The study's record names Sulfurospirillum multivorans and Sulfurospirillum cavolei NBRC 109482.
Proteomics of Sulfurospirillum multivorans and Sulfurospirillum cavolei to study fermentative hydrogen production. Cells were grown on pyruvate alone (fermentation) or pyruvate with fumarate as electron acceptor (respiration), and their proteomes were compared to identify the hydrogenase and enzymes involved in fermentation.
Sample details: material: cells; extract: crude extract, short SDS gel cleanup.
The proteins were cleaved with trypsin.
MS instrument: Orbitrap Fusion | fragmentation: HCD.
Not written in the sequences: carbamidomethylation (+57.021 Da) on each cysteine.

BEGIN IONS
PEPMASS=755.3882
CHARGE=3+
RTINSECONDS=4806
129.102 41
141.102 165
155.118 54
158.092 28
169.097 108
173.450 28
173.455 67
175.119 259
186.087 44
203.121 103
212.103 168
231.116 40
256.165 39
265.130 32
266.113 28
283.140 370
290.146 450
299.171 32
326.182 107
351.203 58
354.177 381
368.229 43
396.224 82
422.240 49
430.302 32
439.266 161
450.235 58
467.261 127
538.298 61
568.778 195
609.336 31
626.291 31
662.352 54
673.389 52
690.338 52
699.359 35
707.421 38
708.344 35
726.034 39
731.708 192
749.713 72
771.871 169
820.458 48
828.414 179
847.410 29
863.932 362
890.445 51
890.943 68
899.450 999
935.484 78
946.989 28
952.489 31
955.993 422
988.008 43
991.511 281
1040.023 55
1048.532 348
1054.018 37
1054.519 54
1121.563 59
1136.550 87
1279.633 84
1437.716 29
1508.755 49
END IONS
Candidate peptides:
  APNAIAALYKDWIEFRDDR (99%)
Chemical formula: C103H154N28O30
Theoretical neutral mass: 2263.1386 Da
Mass error: +1.9 ppm
Cleavages seen: 14 of 18
Protein: Pyruvate-ferredoxin/flavodoxin oxidoreductase (por, A0AA86AQI5)
Species: Sulfurospirillum multivorans
Precursor neutral mass: 2263.143 Da
Fragment assignments: y14++ (899.45), y2 (290.15), y15++ (955.99), b4 (354.18), b3 (283.14), y13++ (863.93), y17++ (1048.53), y16++ (991.51), y1 (175.12), y8++ (568.78), y18+++ (731.71), y12++ (828.41), y11++ (771.87), internal-PN (212.10), a2 (141.10), a5 (439.27), b5 (467.26), b2 (169.10), a4 (326.18), y8 (1136.55), internal-PNAI (396.22), precursor-NH3+++ (749.71), y14-NH3++ (890.94), b6 (538.30), b5-NH3 (450.24), y17-NH3++ (1040.02), y10++ (690.34), y14-H2O++ (890.45), internal-NA (186.09), b17++ (988.01), internal-AIA (256.17), y17+++ (699.36), y5 (708.34), b3-H2O (265.13), internal-NAI (299.17), b7 (609.34), y9++ (626.29), b3-NH3 (266.11), y1-NH3 (158.09), y15-H2O++ (946.99)
Further peaks fit a co-eluting peptide: VMGTWDFGADLGLK, 2+, precursor 755.37. Ions: b2 (231.12), y4 (430.30), y7 (673.39), y8 (820.46), y9 (935.48), y10 (1121.56), y12 (1279.63)